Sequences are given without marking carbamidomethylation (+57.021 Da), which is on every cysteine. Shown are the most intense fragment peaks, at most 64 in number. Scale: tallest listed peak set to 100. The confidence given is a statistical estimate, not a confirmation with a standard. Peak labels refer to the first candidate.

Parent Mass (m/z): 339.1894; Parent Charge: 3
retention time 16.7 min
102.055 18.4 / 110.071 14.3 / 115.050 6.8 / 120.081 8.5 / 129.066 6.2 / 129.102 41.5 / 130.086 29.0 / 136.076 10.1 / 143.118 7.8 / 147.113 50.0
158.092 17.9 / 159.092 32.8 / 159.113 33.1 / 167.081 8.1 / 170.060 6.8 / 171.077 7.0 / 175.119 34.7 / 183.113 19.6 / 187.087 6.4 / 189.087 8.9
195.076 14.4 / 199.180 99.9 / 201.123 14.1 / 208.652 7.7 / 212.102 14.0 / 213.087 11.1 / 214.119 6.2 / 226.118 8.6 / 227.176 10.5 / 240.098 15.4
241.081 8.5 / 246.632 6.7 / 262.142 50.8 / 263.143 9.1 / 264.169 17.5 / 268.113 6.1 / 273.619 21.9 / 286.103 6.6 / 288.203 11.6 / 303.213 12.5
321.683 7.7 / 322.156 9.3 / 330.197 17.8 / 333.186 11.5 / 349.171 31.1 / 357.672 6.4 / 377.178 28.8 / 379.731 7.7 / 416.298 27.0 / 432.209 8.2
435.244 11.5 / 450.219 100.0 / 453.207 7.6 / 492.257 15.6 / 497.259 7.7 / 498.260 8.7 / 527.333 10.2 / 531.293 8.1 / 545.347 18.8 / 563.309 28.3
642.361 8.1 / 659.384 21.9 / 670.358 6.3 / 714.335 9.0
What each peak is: imm(E) (102.055), y1-H2O+ (129.102), y1-NH3+ (130.086), y1+ (147.113), y3++ (208.652), b2-H2O+ (240.098), b2-NH3+ (241.081), y4-H2O++ (264.169), y2+ (303.213), y5-NH3++ (321.683), y5++ (330.197), precursor-H2O+++ (333.186), y6++ (379.731), y3+ (416.298), y7-H2O++ (435.244), b4-H2O+ (453.207), y4-H2O+ (527.333), y4+ (545.347), y5-NH3+ (642.361), y5+ (659.384)
Assignment: QEVNELRK
Probability: 0.99
Other candidates: -
PTMs: none; Monoisotopic mass: 1014.5458 Da; Precursor mass error: +0.6 ppm; Backbone bonds with an ion: 6 of 7; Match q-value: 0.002; Protein match: Golgin subfamily B member 1 (GOLGB1, Q14789); Position in protein: 3148-3155; Order not fixed by the main ion series: Q1-E2

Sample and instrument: Species in the dataset: Homo sapiens and Mus musculus. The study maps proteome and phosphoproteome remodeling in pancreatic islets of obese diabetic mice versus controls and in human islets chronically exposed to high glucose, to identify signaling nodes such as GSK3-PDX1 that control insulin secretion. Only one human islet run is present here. Experimental condition: material: pancreatic islets. Digestion: trypsin. Recorded with HCD fragmentation (instrument: Q Exactive).